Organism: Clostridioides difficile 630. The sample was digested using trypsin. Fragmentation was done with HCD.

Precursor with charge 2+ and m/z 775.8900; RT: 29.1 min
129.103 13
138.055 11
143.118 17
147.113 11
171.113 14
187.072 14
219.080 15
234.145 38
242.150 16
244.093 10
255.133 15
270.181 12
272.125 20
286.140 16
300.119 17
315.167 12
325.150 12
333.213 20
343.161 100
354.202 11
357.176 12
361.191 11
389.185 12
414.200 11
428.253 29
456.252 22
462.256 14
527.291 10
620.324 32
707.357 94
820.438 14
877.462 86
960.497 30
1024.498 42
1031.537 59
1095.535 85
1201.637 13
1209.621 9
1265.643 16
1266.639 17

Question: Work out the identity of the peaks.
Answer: {"y1": 147.113, "y2": 234.145, "y3": 333.213, "y4": 462.256, "y6": 620.324, "y7": 707.357, "y8": 820.438, "y9": 877.462, "y10": 1024.498, "y11": 1095.535, "y13": 1265.643, "b2": 187.072, "b3": 286.140, "b4": 343.161, "y1-18": 129.103, "y10-64": 960.497, "y11-64": 1031.537, "y13-64": 1201.637, "b4-18": 325.150, "a4": 315.167, "internal GI-28": 143.118, "internal GI": 171.113, "internal AM(ox)": 219.080, "internal GIA": 242.150, "internal VGI": 270.181, "internal DVG": 272.125, "internal GIAM(ox)": 389.185, "y13+i": 1266.639}

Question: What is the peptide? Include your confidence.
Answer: ADVGIAM(ox)GISGTEVSK 99%

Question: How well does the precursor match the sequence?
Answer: Theoretical m/z 775.8902; mass error -0.2 ppm.